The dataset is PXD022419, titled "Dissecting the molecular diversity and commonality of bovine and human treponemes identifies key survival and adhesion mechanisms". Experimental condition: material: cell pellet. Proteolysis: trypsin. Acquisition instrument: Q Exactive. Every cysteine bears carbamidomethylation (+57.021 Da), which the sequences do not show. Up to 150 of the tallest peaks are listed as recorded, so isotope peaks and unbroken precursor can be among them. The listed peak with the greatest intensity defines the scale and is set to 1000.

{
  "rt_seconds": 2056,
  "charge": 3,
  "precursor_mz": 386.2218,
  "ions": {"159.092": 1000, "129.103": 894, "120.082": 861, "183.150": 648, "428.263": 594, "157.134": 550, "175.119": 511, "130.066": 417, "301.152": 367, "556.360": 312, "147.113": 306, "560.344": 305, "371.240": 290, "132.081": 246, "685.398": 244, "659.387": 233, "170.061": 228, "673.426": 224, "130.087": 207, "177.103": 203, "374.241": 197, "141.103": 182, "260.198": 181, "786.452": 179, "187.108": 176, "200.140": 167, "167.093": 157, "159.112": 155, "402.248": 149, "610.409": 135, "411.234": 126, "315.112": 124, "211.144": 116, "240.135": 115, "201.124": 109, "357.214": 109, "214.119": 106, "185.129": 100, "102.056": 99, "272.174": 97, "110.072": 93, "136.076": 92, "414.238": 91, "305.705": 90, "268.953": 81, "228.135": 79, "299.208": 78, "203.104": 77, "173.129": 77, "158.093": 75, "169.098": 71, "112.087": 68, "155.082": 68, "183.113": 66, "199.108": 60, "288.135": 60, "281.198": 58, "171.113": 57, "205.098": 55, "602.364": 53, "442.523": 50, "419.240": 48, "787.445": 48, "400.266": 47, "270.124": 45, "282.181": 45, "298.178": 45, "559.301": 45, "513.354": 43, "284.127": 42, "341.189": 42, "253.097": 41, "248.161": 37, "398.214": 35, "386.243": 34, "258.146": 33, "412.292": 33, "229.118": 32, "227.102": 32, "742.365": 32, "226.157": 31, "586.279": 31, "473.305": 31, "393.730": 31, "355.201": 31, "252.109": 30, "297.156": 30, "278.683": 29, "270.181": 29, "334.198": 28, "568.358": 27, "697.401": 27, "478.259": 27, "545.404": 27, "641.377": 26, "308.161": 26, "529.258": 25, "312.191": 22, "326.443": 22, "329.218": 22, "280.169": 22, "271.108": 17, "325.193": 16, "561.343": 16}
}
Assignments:
ion	m/z
y1	175.119
y3	371.240
y4	428.263
y5	556.360
y5^2+	278.683
y6	685.398
y7	786.452
y7^2+	393.730
b2	185.129
y1-NH3	158.093
y4-NH3	411.234
y6-H2O^2+	334.198
y8-NH3^2+	478.259
a2	157.134
immonium E	102.056
immonium R-NH3	112.087
immonium W	159.092
Best candidate: ALWTEKGPVR
Confidence: 99%
Could also be: none found
Mods: none
Elemental formula: C53H85N15O14
Calculated monoisotopic mass: 1155.6400 Da
Precursor mass error: +3.0 ppm
Matched intensity: 30%
Cleavages seen: 7 of 9
Precursor neutral mass: 1155.644 Da